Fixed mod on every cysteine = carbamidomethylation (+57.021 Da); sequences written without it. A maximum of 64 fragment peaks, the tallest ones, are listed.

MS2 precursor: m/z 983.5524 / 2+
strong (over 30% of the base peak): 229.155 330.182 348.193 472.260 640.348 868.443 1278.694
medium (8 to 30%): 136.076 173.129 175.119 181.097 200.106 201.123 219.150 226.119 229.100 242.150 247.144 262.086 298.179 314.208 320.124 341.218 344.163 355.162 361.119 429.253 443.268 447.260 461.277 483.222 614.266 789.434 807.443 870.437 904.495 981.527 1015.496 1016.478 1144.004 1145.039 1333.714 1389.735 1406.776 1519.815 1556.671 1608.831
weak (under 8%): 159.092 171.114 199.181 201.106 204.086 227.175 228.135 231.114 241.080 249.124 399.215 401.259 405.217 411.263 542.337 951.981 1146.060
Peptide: VFTVLQPTVIPMPAPPMK - high, 99%
Error: +3.6 ppm
Explained intensity: 59%
Bond coverage: 8 of 17
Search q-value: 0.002
Assigned peaks: y12 1278.69, y4 472.26, y8 868.44, b3-H2O 330.18, b3 348.19, y6 640.35, b4-H2O 429.25, y9 981.53, b2 247.14, TV internal 201.12, LQ internal 242.15, FTVL internal 461.28, PM internal 229.10, VLQ internal 341.22, PTV internal 298.18, a2 219.15, TV-CO internal 173.13, y13-NH3 1389.74, QP internal 226.12, TVL internal 314.21, b4 447.26, FT-H2O internal 231.11, b5-H2O 542.34, PM-CO internal 201.11, FT internal 249.12, PTVI internal 411.26

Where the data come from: The sample was digested using trypsin. Fragmented using HCD.